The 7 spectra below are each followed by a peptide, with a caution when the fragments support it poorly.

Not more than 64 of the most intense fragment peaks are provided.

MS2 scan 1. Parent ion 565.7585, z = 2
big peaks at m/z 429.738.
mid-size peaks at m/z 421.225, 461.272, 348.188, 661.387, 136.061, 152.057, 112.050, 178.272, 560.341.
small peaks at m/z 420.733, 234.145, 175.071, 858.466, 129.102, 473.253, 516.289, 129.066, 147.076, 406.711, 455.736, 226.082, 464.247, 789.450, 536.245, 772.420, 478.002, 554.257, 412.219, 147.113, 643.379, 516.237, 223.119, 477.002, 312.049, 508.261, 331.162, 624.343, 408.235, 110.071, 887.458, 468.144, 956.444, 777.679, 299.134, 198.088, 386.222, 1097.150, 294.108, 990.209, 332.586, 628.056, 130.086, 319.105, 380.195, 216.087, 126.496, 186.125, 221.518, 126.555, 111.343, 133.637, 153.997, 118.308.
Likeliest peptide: SSS[+79.9663]QTVINSK, probability 99%
Mods: phosphorylation on S3
Calculated mass: 1129.5016 Da
Fragment ions:
m/z 147.113: y1
m/z 234.145: y2
m/z 348.188: y3
m/z 461.272: y4
m/z 560.341: y5
m/z 661.387: y6
m/z 789.450: y7
m/z 956.444: y8
m/z 175.071: b2
m/z 129.102: y1-18
m/z 130.086: y1-17
m/z 331.162: y3-17
m/z 643.379: y6-18
m/z 772.420: y7-17
m/z 386.222: y7-18^2+
m/z 858.466: y8-98
m/z 429.738: y8-98^2+
m/z 473.253: y9-98^2+
m/z 147.076: a2

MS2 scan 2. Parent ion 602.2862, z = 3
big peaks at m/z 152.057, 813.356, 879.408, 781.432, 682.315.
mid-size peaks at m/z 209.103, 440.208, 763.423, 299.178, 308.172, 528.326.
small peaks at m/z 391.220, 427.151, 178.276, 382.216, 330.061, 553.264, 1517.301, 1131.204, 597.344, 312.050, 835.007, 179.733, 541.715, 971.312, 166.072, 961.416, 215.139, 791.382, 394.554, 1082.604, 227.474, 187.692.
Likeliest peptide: AHVSSAEMIPSS[+79.9663]PQRK, probability 98%
Mods: phosphorylation on S12
Calculated mass: 1803.8339 Da
Fragment ions:
m/z 528.326: y4
m/z 879.408: y7
m/z 440.208: y7^2+
m/z 209.103: b2
m/z 308.172: b3
m/z 682.315: b7
m/z 813.356: b8
m/z 597.344: y5-98
m/z 299.178: y5-98^2+
m/z 781.432: y7-98
m/z 391.220: y7-98^2+
m/z 382.216: int. PQR

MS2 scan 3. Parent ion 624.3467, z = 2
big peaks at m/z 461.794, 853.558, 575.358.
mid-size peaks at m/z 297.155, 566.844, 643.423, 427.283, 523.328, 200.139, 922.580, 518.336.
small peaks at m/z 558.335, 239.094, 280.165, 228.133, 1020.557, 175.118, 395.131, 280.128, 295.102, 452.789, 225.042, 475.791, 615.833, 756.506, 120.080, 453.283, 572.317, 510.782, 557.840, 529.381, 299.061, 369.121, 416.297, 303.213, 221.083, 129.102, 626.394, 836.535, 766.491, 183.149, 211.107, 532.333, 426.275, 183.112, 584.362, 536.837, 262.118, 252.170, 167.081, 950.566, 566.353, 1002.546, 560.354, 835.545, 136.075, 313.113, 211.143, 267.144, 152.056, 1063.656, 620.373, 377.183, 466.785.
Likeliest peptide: NLS[+79.9663]PINLLKR, probability 99%
Mods: phosphorylation on S3
Calculated mass: 1246.6799 Da
Fragment ions:
m/z 175.118: y1
m/z 303.213: y2
m/z 416.297: y3
m/z 529.381: y4
m/z 643.423: y5
m/z 756.506: y6
m/z 853.558: y7
m/z 427.283: y7^2+
m/z 1020.557: y8
m/z 510.782: y8^2+
m/z 228.133: b2
m/z 395.131: b3
m/z 626.394: y5-17
m/z 836.535: y7-17
m/z 922.580: y8-98
m/z 1002.546: y8-18
m/z 461.794: y8-98^2+
m/z 518.336: y9-98^2+
m/z 211.107: b2-17
m/z 297.155: b3-98
m/z 200.139: a2
m/z 575.358: precursor-98^2+
m/z 615.833: precursor-17^2+
m/z 183.149: int. PI-28
m/z 211.143: int. PI

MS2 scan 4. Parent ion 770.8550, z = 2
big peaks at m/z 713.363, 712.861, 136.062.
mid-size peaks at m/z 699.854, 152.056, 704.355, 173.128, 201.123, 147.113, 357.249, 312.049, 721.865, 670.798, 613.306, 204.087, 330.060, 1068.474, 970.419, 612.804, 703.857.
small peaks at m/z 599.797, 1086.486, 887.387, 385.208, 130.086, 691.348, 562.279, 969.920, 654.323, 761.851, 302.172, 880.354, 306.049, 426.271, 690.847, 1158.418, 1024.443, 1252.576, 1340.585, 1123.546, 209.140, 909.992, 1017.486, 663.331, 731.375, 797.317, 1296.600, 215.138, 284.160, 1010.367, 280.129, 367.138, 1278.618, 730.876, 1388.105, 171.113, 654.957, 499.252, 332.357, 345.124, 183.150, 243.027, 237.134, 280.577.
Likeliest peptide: SLTTNHDFTS[+79.9663]PLK, probability 95%
Mods: phosphorylation on S10
Calculated mass: 1539.6970 Da
Fragment ions:
m/z 147.113: y1
m/z 357.249: y3
m/z 887.387: y7
m/z 1024.443: y8
m/z 1340.585: y11
m/z 670.798: y11^2+
m/z 201.123: b2
m/z 302.172: b3
m/z 654.323: b6
m/z 130.086: y1-17
m/z 426.271: y4-98
m/z 284.160: b3-18
m/z 385.208: b4-18
m/z 499.252: b5-18
m/z 1086.486: b10-98
m/z 173.128: a2
m/z 721.865: precursor-98^2+
m/z 761.851: precursor-18^2+
m/z 367.138: int. NHD

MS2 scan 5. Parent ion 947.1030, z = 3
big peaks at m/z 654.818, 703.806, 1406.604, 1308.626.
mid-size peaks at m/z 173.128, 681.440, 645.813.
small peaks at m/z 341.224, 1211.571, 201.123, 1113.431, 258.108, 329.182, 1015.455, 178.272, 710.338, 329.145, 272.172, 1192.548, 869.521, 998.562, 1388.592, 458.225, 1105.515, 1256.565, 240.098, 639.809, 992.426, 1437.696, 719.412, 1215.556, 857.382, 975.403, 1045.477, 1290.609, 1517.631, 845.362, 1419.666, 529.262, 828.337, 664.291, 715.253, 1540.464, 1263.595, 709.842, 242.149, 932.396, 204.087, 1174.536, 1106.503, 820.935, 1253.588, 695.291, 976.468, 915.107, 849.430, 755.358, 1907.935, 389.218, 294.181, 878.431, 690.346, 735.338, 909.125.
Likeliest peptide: unidentified

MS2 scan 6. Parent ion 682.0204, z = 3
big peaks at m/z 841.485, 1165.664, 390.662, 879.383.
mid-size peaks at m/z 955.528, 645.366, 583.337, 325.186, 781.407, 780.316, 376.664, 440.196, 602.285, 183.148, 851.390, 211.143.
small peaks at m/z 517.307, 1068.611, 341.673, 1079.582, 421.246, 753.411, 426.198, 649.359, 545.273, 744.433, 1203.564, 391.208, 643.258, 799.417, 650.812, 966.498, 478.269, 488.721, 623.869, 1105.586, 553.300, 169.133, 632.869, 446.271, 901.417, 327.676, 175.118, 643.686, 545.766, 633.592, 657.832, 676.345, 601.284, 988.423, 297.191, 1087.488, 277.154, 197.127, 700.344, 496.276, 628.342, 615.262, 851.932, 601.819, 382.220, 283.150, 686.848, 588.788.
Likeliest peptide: RGS[+79.9663]VYHVPLNPVQATAVR, probability 99%
Mods: phosphorylation on S3
Calculated mass: 2043.0415 Da
Fragment ions:
m/z 175.118: y1
m/z 446.271: y4
m/z 517.307: y5
m/z 645.366: y6
m/z 744.433: y7
m/z 841.485: y8
m/z 421.246: y8^2+
m/z 955.528: y9
m/z 478.269: y9^2+
m/z 1068.611: y10
m/z 1165.664: y11
m/z 583.337: y11^2+
m/z 632.869: y12^2+
m/z 643.258: b5
m/z 780.316: b6
m/z 390.662: b6^2+
m/z 879.383: b7
m/z 440.196: b7^2+
m/z 488.721: b8^2+
m/z 1203.564: b10
m/z 602.285: b10^2+
m/z 650.812: b11^2+
m/z 700.344: b12^2+
m/z 628.342: y6-17
m/z 623.869: y12-18^2+
m/z 283.150: b3-98
m/z 382.220: b4-98
m/z 341.673: b6-98^2+
m/z 781.407: b7-98
m/z 391.208: b7-98^2+
m/z 496.276: b9-98^2+
m/z 1105.586: b10-98
m/z 553.300: b10-98^2+
m/z 601.819: b11-98^2+
m/z 615.262: a5
m/z 851.390: a7
m/z 649.359: precursor-98^3+
m/z 676.345: precursor-17^3+
m/z 169.133: int. VP-28
m/z 183.148: int. PL-28
m/z 197.127: int. VP
m/z 211.143: int. PL
m/z 325.186: int. PLN

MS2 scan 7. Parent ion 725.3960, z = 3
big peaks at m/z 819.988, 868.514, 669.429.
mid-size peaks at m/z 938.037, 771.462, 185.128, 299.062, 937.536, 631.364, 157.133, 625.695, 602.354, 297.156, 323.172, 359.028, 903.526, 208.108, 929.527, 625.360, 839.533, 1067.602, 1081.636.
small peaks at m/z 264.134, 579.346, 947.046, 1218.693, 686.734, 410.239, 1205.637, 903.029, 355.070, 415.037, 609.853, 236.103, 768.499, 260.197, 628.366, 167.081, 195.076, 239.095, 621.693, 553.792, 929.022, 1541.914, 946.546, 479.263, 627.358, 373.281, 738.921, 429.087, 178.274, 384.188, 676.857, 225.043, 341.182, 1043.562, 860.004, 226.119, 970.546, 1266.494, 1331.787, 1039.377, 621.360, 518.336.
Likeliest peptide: IASS[+79.9663]PPPLIHNQAVPAQLLK, probability 95%; else IAS[+79.9663]SPPPLIHNQAVPAQLLK, probability 5%
Positional isomers that this scan does not fully resolve.
Mods: phosphorylation on S4
Calculated mass: 2173.1660 Da
Fragment ions under the best match:
m/z 260.197: y2
m/z 373.281: y3
m/z 669.429: y6
m/z 768.499: y7
m/z 839.533: y8
m/z 1081.636: y10
m/z 1218.693: y11
m/z 609.853: y11^2+
m/z 1331.787: y12
m/z 1541.914: y14
m/z 771.462: y14^2+
m/z 819.988: y15^2+
m/z 868.514: y16^2+
m/z 185.128: b2
m/z 860.004: y16-17^2+
m/z 903.029: y17-98^2+
m/z 946.546: y18-98^2+
m/z 341.182: b4-98
m/z 157.133: a2
m/z 297.156: int. PAQ
m/z 410.239: int. PAQL
m/z 518.336: int. PPPLI
m/z 903.526: y17-98^2+ iso1
m/z 947.046: y18-98^2+ iso1

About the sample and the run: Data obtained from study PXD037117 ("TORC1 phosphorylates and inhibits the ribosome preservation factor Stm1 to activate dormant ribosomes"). Species listed for the study: Saccharomyces cerevisiae and Homo sapiens. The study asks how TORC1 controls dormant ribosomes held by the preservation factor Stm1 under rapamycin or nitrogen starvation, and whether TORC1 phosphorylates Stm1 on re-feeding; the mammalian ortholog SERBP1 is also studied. Data acquired on Orbitrap Fusion Lumos.